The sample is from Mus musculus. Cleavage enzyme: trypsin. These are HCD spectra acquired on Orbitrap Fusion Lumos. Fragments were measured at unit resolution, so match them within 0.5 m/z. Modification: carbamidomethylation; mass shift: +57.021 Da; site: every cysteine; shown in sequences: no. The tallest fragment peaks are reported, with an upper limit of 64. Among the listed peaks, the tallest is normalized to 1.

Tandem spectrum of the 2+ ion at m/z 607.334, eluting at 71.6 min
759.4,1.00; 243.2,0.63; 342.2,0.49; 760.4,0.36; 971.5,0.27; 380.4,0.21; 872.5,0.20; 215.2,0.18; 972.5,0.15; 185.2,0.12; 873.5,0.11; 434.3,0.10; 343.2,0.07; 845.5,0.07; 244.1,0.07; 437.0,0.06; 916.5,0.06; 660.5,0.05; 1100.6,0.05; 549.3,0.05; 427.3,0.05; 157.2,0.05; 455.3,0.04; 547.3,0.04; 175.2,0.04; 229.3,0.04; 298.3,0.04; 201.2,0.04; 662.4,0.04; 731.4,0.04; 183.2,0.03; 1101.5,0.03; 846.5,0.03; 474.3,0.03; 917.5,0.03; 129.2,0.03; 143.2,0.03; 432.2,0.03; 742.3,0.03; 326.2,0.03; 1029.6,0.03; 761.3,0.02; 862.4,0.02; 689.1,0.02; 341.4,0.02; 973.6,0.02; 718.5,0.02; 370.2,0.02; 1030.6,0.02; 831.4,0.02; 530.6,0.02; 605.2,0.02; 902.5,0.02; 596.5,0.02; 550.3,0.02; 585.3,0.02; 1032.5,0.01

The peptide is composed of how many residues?
11 amino acid residues.

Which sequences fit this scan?
IEVLPIDMGAR
Probability: 99%

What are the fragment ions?
157.2: y1-H2O; 175.2: y1; 215.2: a2; 229.3: y2-NH3; 243.2: b2; 342.2: b3; 380.4: y7++; 427.3: a4; 434.3: y4; 437.0: y8++; 455.3: b4; 549.3: y5; 550.3: y5 iso1; 662.4: y6; 742.3: y7-NH3; 759.4: y7; 760.4: y7 iso1; 872.5: y8; 873.5: y8 iso1; 971.5: y9; 972.5: y9 iso1; 1100.6: y10; 1101.5: y10 iso1

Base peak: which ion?
m/z: 759.4 | Ion: y7 | Description: the last 7 residues (PIDMGAR), charge 1+

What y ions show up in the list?
y1, y4, y5, y6, y7, y8, y9 and y10.

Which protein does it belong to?
USP6 N-terminal-like protein (Usp6nl, Q80XC3), residues 687 to 697.

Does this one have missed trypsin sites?
There are none.